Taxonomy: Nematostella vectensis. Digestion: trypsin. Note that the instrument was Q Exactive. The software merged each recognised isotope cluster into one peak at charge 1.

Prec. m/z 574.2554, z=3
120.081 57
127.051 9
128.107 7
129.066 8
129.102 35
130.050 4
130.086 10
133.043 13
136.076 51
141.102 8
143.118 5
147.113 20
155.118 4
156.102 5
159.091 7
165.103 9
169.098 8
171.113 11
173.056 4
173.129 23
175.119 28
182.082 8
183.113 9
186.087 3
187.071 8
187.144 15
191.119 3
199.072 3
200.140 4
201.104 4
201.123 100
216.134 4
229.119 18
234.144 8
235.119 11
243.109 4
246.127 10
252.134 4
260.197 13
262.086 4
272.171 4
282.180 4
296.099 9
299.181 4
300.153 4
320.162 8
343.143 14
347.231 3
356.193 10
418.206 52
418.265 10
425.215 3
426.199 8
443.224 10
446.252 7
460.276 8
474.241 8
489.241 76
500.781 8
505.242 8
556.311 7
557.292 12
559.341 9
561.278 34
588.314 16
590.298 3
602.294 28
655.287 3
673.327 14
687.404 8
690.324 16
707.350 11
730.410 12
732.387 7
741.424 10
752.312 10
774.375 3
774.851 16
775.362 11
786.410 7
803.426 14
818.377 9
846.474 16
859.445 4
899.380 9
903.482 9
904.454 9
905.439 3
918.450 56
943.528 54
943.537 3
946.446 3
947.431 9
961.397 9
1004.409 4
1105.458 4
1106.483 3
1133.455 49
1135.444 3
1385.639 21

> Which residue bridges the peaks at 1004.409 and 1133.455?
The gap amounts to 129.046; the matching residue is glutamate (E) at residue mass 129.043.

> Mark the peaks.
175.119 y1 +R, 418.206 y4 +GAD, 489.241 y5 +A, 588.314 y6 +V, 774.375 y8 +GE, 1385.639 y12, 774.851 y13^2+ +Y, 173.056 b2 +GD, 655.287 b5 +YYR, 1004.409 b8 +YEG, 1133.455 b9 +E, 1105.458 a9, 300.153 int(EVA), 136.076 imm Y

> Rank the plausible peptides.
- GDYYRYEGEVAGADR | 99%

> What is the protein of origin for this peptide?
14-3-3 domain-containing protein (NEMVEDRAFT_v1g184113, A7S0E0), residues 124 to 138.

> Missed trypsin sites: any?
1, after R5.

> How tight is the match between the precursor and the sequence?
The error is -2.6 ppm relative to the theoretical m/z of 574.2569.

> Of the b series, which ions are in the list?
b2, b5, b8 and b9.